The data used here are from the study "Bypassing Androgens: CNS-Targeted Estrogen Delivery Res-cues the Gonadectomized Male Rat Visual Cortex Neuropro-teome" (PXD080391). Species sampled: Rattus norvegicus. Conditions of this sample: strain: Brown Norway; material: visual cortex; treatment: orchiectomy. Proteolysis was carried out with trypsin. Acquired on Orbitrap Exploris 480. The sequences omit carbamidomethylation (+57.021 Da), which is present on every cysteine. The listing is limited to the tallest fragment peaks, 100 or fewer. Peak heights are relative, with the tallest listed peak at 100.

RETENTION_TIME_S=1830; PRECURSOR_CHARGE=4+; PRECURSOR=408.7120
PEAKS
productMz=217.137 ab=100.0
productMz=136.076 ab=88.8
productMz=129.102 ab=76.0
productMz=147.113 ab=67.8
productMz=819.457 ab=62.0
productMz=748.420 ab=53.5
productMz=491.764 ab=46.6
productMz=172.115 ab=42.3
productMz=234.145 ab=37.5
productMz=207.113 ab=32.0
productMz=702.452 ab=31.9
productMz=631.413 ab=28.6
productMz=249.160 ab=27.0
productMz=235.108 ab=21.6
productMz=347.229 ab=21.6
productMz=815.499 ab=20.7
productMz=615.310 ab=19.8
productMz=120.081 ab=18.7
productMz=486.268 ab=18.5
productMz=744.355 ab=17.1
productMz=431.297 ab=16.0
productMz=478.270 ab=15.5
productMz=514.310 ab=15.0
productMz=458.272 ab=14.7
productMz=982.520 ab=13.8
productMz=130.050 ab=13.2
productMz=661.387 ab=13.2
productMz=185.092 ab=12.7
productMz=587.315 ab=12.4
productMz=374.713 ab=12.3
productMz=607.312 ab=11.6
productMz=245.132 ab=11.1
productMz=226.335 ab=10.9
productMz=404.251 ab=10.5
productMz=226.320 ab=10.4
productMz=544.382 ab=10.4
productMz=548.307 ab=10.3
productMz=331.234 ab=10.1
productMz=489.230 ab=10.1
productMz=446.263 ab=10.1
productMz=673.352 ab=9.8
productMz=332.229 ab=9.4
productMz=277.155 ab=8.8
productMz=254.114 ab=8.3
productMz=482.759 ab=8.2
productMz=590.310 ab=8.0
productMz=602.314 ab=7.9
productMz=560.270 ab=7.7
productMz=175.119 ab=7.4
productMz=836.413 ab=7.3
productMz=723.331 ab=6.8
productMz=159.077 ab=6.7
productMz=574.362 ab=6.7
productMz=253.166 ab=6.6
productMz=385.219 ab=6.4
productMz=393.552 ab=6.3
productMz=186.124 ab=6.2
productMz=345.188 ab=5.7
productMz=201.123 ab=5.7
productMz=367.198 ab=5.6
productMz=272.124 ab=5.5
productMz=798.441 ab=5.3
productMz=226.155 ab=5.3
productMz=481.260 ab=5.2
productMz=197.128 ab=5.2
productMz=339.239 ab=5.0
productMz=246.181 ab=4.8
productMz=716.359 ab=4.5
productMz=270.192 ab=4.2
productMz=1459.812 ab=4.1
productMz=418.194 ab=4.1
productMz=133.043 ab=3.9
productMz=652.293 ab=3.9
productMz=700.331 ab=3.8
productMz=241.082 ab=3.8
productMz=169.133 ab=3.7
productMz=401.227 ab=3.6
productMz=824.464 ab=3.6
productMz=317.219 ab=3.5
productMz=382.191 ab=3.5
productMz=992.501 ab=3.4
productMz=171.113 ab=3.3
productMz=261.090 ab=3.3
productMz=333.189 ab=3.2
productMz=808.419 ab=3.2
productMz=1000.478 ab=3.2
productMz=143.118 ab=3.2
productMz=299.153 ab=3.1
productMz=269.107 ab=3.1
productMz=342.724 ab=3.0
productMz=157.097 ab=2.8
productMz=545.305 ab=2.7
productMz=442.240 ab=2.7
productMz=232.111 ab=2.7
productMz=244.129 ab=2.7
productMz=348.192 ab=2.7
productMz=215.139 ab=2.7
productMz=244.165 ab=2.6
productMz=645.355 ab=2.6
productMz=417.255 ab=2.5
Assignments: 147.11 -> y1; 246.18 -> y2; 317.22 -> y3; 404.25 -> y4; 226.16 -> b2; 339.24 -> b3; 1000.48 -> b8; 129.10 -> y1-H2O; 133.04 -> Imm-C(cam)
Interpretation: KPLEDEKCVESAVK
Estimated probability: 0.90
Mods: only the fixed ones
Bond coverage: 7 of 13
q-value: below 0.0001
From protein: Glutathione S-transferase alpha-3 (Gsta3, P04904)
Residues the ladder does not order: K1-P2, E4-C8, V9-E10
Further peaks fit a co-eluting peptide: LRDTEEMLSK [z=3] - 234.15 -> y2; 270.19 -> b2; 347.23 -> y3; 385.22 -> b3; 478.27 -> y4; 486.27 -> b4; 607.31 -> y5; 615.31 -> b5; 744.36 -> b6